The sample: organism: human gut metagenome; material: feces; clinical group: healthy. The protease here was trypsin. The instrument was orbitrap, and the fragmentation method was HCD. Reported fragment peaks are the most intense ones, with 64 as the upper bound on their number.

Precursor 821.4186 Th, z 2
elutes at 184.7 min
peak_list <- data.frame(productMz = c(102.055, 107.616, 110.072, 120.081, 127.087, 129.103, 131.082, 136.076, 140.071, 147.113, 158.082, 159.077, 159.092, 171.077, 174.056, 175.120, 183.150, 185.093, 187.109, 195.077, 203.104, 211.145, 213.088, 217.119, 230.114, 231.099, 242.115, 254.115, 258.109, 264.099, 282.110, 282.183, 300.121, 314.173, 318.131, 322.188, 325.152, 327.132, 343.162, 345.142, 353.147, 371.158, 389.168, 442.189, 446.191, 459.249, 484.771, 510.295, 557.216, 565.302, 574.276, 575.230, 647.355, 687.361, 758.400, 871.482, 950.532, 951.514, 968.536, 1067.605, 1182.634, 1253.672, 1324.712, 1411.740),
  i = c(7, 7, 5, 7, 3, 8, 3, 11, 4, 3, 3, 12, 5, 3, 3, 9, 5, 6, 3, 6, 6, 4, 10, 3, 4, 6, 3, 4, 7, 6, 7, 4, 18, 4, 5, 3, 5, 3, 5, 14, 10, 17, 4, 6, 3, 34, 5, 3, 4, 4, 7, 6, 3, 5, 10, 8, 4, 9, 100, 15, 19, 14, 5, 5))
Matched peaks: 175.120 = y1 | 322.188 = y2 | 459.249 = y3 | 574.276 = y4 | 687.361 = y5 | 758.400 = y6 | 871.482 = y7 | 968.536 = y8 | 484.771 = y8^2 | 1067.605 = y9 | 1182.634 = y10 | 1253.672 = y11 | 1324.712 = y12 | 1411.740 = y13 | 231.099 = b2 | 318.131 = b3 | 389.168 = b4 | 575.230 = b6 | 950.532 = y8-18 | 951.514 = y8-17 | 213.088 = b2-18 | 300.121 = b3-18 | 371.158 = b4-18 | 102.055 = a1 | 203.104 = a2 | 131.082 = internal-SA-28 | 159.077 = internal-SA | 183.150 = internal-PL-28 | 211.145 = internal-PL | 230.114 = internal-SAA | 258.109 = internal-AAD | 282.183 = internal-PLA | 345.142 = internal-SAAD | 510.295 = internal-PLAID | 647.355 = internal-PLAIDH | 110.072 = immonium H | 120.081 = immonium F
Ranking:
* ETSAADVPLAIDHFR: secure
Calculated monoisotopic mass: 1640.8158 Da; Precursor error: +4.1 ppm; Intensity explained: 75%; Order taken from the database: E1-T2